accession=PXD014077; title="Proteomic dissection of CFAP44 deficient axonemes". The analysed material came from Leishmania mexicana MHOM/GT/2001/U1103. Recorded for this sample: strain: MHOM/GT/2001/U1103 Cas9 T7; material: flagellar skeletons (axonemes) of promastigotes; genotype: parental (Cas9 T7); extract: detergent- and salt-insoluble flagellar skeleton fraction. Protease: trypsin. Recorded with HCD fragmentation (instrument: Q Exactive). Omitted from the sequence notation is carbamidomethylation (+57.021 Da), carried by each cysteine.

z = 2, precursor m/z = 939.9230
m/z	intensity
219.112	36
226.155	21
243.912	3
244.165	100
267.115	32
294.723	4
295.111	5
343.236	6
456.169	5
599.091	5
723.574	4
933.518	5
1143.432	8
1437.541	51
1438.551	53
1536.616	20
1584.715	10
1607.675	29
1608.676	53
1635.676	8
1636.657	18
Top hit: YMSCCLMYRGDVVPK
Confidence: 0.90
Other candidates: -
Modified residues: only the fixed ones
Share of listed intensity explained: 83%
Backbone bonds with an ion: 5 of 14
Observed mass: 1877.831 Da
Assigned peaks: 226.155 (y2-18) | 244.165 (y2) | 267.115 (a2) | 295.111 (b2) | 343.236 (y3) | 933.518 (y8) | 1437.541 (b11) | 1438.551 (b11 M+1) | 1536.616 (b12) | 1584.715 (y13) | 1607.675 (a13) | 1608.676 (a13 M+1) | 1635.676 (b13)